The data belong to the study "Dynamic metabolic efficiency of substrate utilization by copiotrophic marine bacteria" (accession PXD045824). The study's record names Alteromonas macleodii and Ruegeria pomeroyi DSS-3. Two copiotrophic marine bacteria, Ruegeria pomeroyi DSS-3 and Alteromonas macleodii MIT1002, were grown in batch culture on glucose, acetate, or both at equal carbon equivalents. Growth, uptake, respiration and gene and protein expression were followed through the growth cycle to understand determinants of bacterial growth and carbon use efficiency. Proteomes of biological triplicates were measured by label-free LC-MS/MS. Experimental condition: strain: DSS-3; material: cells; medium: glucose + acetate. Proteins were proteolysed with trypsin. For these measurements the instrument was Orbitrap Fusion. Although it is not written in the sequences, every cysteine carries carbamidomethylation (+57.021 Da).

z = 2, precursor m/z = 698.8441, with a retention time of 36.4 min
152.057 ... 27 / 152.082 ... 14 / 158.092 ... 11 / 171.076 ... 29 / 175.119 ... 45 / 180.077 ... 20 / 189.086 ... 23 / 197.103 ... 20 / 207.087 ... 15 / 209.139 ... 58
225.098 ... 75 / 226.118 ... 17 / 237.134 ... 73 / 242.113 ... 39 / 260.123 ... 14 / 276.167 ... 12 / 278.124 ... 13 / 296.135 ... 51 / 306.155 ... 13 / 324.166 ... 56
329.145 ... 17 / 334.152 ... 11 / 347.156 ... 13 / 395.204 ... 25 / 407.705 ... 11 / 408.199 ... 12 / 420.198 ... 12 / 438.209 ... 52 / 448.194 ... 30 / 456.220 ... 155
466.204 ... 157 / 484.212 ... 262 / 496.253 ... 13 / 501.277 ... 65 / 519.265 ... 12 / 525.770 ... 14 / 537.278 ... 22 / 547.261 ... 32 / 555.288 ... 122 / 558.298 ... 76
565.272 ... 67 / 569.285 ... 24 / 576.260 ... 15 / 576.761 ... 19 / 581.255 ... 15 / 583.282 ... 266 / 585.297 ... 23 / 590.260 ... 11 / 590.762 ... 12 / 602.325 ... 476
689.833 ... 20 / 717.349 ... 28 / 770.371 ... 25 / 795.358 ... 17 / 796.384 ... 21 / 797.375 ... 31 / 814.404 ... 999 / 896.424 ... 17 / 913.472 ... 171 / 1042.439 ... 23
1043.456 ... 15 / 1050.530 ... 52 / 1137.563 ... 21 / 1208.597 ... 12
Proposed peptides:
#1 STASHVPDTPQTR: high
Calculated mass: 1395.6743 Da
Matched intensity: 88%
Organism: Ruegeria pomeroyi
Observed mass: 1395.674 Da
Assignments:
* 814.404 = y7
* 602.325 = y5
* 583.282 = b6
* 484.212 = b5
* 913.472 = y8
* 466.204 = b5-H2O
* 456.220 = a5
* 555.288 = a6
* 225.098 = int(SH)
* 237.134 = int(HV)
* 565.272 = b6-H2O
* 501.277 = y4
* 209.139 = int(HV-CO)
* 324.166 = int(SHV)
* 1050.530 = y9
* 296.135 = int(ASH)
* 175.119 = y1
* 242.113 = b3-H2O
* 797.375 = y7-NH3
* 171.076 = b2-H2O
* 717.349 = y6
* 395.204 = int(ASHV)
* 569.285 = y10²⁺
* 585.297 = y5-NH3
* 189.086 = b2
* 1137.563 = y10
* 197.103 = int(SH-CO)
* 689.833 = p-H2O²⁺
* 226.118 = int(PQ)
* 795.358 = b8
* 329.145 = b4-H2O
* 207.087 = int(SH-H2O)
* 260.123 = b3
* 525.770 = y9²⁺
* 278.124 = int(ASH-H2O)
* 347.156 = b4
* 306.155 = int(SHV-H2O)
* 1208.597 = y11
* 276.167 = y2
* 158.092 = y1-NH3
* 407.705 = y7²⁺